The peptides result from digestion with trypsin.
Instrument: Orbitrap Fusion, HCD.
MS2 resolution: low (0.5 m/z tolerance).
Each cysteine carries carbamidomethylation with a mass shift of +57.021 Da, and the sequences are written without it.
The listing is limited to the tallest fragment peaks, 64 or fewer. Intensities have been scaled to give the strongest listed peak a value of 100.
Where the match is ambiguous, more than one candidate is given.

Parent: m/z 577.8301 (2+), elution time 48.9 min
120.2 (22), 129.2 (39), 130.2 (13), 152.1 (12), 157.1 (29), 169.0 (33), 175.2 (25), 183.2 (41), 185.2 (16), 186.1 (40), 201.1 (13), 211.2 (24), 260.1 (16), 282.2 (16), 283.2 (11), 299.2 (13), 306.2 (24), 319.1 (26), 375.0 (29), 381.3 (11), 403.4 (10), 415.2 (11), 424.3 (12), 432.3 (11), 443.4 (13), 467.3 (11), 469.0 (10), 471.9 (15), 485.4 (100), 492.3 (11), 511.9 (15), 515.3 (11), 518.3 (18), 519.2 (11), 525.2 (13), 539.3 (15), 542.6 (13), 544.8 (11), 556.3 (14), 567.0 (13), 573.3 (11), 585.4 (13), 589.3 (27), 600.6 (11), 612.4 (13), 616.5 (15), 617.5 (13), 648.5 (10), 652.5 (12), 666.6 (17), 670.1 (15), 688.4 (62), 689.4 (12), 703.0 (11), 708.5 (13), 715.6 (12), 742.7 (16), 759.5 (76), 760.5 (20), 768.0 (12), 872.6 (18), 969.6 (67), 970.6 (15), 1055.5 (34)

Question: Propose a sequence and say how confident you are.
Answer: GQPLAVATLER
Estimated confidence: firm

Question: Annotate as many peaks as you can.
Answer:
  157.1 y1-18
  169.0 b2-17
  175.2 y1
  186.1 b2
  467.3 b5
  485.4 y9^2
  518.3 y4
  589.3 y5
  688.4 y6
  689.4 y6 iso1
  759.5 y7
  760.5 y7 iso1
  872.6 y8
  969.6 y9
  970.6 y9 iso1

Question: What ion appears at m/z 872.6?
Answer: You are looking at y8 at m/z 872.6, which corresponds to the last 8 residues (LAVATLER), charge 1+.